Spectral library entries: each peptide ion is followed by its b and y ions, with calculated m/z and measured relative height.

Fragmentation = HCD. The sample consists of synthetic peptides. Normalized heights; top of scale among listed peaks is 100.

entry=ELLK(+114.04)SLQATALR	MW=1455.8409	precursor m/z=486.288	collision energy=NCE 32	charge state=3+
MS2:
* 175.1190/13 = y1
* 230.6475/4 = y4(2+)
* 243.1339/12 = b2
* 288.2030/11 = y2
* 359.2401/24 = y3
* 460.2878/51 = y4
* 531.3250/100 = y5
* 551.3224/9 = y9(2+)
* 598.3559/1 = b4
* 607.8644/9 = y10(2+)
* 659.3835/56 = y6
* 685.3879/2 = b5
* 772.4676/8 = y7
* 798.4720/1 = b6
* 859.4996/21 = y8

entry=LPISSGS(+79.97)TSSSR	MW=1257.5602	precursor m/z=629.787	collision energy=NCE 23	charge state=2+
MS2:
* 175.1190/4 = y1
* 211.1441/23 = b2
* 324.2282/18 = b3
* 411.2602/8 = b4
* 436.2150/3 = y4
* 498.2922/4 = b5
* 537.2627/8 = y5
* 573.2454/100 = y11(2+)
* 761.2825/9 = y7
* 848.3146/16 = y8
* 935.3466/44 = y9
* 1048.4307/25 = y10

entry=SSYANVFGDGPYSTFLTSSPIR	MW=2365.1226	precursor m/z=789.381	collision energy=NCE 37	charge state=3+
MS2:
* 175.1190/83 = y1
* 338.1347/67 = b3
* 385.2558/50 = y3
* 409.1718/56 = b4
* 472.2878/59 = y4
* 660.3675/57 = y6
* 773.4516/100 = y7
* 920.5200/61 = y8
* 1021.5677/85 = y9
* 1108.5997/57 = y10

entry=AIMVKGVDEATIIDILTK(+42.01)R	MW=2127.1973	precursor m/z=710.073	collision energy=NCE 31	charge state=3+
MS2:
* 175.1190/8 = y1
* 185.1284/12 = b2
* 316.1689/9 = b3
* 336.7238/1 = y5(2+)
* 345.2245/11 = y2
* 415.2374/6 = b4
* 446.2722/40 = y3
* 472.2495/2 = b9(2+)
* 507.7681/5 = b10(2+)
* 558.2919/10 = b11(2+)
* 559.3562/47 = y4
* 614.8339/2 = b12(2+)
* 672.4403/43 = y5
* 699.4222/4 = b7
* 728.8894/1 = b14(2+)
* 787.4672/100 = y6
* 814.4492/10 = b8
* 900.5513/73 = y7
* 943.4918/8 = b9
* 972.5453/2 = y17(2+)
* 1013.6354/12 = y8
* 1014.5289/13 = b10
* 1114.6830/6 = y9
* 1115.5765/27 = b11
* 1228.6606/12 = b12
* 1456.7716/9 = b14

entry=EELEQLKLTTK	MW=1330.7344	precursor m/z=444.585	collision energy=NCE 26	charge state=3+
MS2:
* 147.1128/9 = y1
* 248.1605/6 = y2
* 259.0925/3 = b2
* 295.6972/6 = y5(2+)
* 349.2082/11 = y3
* 352.2393/10 = y6(2+)
* 416.2686/21 = y7(2+)
* 462.2922/15 = y4
* 480.7899/87 = y8(2+)
* 537.3319/100 = y9(2+)
* 590.3872/11 = y5
* 601.8531/7 = y10(2+)
* 703.4713/13 = y6
* 831.5298/10 = y7
* 960.5724/3 = y8

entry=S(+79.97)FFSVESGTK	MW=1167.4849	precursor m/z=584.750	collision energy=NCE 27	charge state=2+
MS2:
* 147.1128/10 = y1
* 248.1605/2 = y2
* 305.1819/4 = y3
* 315.0740/6 = b2
* 392.2140/10 = y4
* 427.7163/12 = y8(2+)
* 462.1425/11 = b3
* 521.2566/17 = y5
* 620.3250/19 = y6
* 707.3570/100 = y7
* 854.4254/44 = y8
* 1001.4938/4 = y9

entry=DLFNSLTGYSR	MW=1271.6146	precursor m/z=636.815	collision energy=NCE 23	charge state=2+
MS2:
* 175.1190/14 = y1
* 229.1183/53 = b2
* 262.1510/41 = y2
* 376.1867/19 = b3
* 425.2143/11 = y3
* 449.2249/1 = y8(2+)
* 482.2358/59 = y4
* 490.2296/14 = b4
* 522.7591/39 = y9(2+)
* 577.2617/16 = b5
* 583.2834/100 = y5
* 690.3457/7 = b6
* 696.3675/46 = y6
* 783.3995/57 = y7
* 791.3934/3 = b7
* 897.4424/46 = y8
* 1044.5109/29 = y9

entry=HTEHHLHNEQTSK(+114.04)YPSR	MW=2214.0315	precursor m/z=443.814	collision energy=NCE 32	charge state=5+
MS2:
* 175.1190/15 = y1
* 180.1055/8 = y3(2+)
* 239.1139/9 = b2
* 253.1113/1 = b4(2+)
* 261.6372/1 = y4(2+)
* 262.1510/12 = y2
* 298.1440/1 = b7(3+)
* 321.6408/4 = b5(2+)
* 336.1582/6 = b8(3+)
* 359.2037/100 = y3
* 368.1565/4 = b3
* 379.1725/8 = b9(3+)
* 421.8586/6 = b10(3+)
* 446.7123/8 = b7(2+)
* 455.5412/2 = b11(3+)
* 484.5519/1 = b12(3+)
* 503.7337/8 = b8(2+)
* 505.2154/8 = b4
* 522.2671/22 = y4
* 568.2550/20 = b9(2+)
* 632.2843/12 = b10(2+)
* 642.2743/5 = b5
* 682.8082/3 = b11(2+)
* 726.3242/4 = b12(2+)
* 755.3583/7 = b6
* 892.4172/2 = b7

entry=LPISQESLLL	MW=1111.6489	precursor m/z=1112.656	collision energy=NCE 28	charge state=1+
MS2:
* 211.1441/11 = b2
* 324.2282/9 = b3
* 411.2602/6 = b4
* 539.3188/22 = b5
* 668.3614/47 = b6
* 702.4033/4 = y6
* 755.3934/60 = b7
* 789.4352/3 = y7
* 868.4775/100 = b8
* 981.5615/59 = b9
* 999.5721/10 = y9

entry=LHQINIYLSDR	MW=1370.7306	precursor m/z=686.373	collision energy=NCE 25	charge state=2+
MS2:
* 175.1190/8 = y1
* 251.1503/95 = b2
* 290.1459/1 = y2
* 377.1779/6 = y3
* 379.2088/37 = b3
* 490.2620/5 = y4
* 492.2929/11 = b4
* 561.3011/2 = y9(2+)
* 606.3358/5 = b5
* 629.8306/64 = y10(2+)
* 653.3253/16 = y5
* 719.4199/8 = b6
* 766.4094/7 = y6
* 880.4523/32 = y7
* 882.4832/4 = b7
* 993.5364/42 = y8
* 995.5673/4 = b8
* 1121.5950/100 = y9
* 1197.6262/3 = b10

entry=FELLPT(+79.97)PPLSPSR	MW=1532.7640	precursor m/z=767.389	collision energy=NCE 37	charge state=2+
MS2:
* 175.1190/5 = y1
* 277.1183/100 = b2
* 359.2037/5 = y3
* 377.2163/18 = y7(2+)
* 390.2024/33 = b3
* 446.2358/7 = y4
* 516.2497/4 = y9(2+)
* 559.3198/4 = y5
* 656.3726/25 = y6
* 753.4254/91 = y7
* 1031.4922/9 = y9

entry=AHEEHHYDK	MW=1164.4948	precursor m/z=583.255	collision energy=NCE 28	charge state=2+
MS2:
* 147.1128/13 = y1
* 209.1033/95 = b2
* 262.1397/32 = y2
* 338.1459/24 = b3
* 371.1568/8 = b6(2+)
* 425.2031/27 = y3
* 467.1885/11 = b4
* 510.2019/27 = b8(2+)
* 547.7361/92 = y8(2+)
* 562.2620/26 = y4
* 604.2474/20 = b5
* 699.3209/13 = y5
* 741.3063/21 = b6
* 828.3635/24 = y6
* 904.3696/23 = b7
* 957.4061/100 = y7
* 1019.3966/18 = b8

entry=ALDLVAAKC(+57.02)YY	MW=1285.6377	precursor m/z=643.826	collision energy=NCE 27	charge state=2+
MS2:
* 182.0812/27 = y1
* 185.1284/22 = b2
* 300.1554/80 = b3
* 345.1445/9 = y2
* 413.2395/35 = b4
* 437.7100/1 = y7(2+)
* 471.7575/2 = b9(2+)
* 505.1751/11 = y3
* 512.3079/17 = b5
* 583.3450/10 = b6
* 633.2701/21 = y4
* 654.3821/8 = b7
* 704.3073/35 = y5
* 775.3444/100 = y6
* 782.4771/5 = b8
* 874.4128/50 = y7
* 942.5077/28 = b9
* 987.4968/12 = y8
* 1102.5238/28 = y9
* 1105.5710/21 = b10